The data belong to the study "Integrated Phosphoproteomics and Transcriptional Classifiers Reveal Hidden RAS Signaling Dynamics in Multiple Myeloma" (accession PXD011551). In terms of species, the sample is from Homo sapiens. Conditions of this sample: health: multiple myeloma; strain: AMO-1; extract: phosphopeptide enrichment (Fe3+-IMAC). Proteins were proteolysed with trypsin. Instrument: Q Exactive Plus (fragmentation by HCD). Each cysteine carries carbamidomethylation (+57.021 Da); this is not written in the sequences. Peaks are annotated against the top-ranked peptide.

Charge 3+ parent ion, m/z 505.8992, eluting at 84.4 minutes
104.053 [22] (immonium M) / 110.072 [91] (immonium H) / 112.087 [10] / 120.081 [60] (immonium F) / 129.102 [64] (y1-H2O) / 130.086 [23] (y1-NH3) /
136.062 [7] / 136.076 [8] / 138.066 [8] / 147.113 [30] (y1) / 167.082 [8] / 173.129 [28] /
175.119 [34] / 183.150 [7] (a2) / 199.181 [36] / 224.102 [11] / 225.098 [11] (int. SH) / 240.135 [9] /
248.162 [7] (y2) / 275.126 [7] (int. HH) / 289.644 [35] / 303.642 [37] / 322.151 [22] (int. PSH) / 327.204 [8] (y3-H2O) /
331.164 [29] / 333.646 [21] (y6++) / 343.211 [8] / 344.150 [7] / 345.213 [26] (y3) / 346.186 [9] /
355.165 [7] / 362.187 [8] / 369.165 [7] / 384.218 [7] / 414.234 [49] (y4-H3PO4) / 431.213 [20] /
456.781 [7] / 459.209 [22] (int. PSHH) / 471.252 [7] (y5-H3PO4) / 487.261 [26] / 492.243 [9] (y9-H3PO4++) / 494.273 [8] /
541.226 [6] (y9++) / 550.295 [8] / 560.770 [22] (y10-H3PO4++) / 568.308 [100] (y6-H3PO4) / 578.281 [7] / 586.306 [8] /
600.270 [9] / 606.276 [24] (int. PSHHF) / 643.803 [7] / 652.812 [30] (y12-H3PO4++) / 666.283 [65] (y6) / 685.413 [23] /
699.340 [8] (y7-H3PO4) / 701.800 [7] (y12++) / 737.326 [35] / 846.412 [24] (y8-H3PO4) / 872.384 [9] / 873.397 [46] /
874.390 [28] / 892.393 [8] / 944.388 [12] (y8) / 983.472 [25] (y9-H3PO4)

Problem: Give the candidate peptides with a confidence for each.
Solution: IPSHHFMPGS[Phospho]PTK
Est. probability: 0.99
Competing matches: n/a